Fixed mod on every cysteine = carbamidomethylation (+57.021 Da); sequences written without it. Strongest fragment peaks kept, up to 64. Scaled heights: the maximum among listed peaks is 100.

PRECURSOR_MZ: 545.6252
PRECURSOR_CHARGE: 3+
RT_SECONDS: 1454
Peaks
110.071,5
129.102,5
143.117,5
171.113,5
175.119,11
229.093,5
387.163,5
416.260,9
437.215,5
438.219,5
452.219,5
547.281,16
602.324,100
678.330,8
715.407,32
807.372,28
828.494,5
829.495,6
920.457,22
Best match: NNAAHGIEIIGEQLR, 0.99
Elemental formula: C69H115N23O23
Theoretical neutral mass: 1633.8536 Da
Intensity explained: 87%
Bonds covered: 7 of 14
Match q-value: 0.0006
Order taken from the database: A3-I7, G11-E12, Q13-L14
Matched peaks: 110.071 [imm(H)], 143.117 [int(GI-CO)], 171.113 [int(GI)], 175.119 [y1], 229.093 [b2], 416.260 [y3], 437.215 [int(HGIE)], 452.219 [b9-NH3 2+], 602.324 [y5], 678.330 [b7], 715.407 [y6], 807.372 [b8], 828.494 [y7], 920.457 [b9]

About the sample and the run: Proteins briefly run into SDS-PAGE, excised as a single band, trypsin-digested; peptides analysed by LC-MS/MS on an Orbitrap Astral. The sample: material: biological traces on historical clothing; extract: SDS-PAGE single band, trypsin digest. Proteins were proteolysed with trypsin. Data were collected on Orbitrap Astral.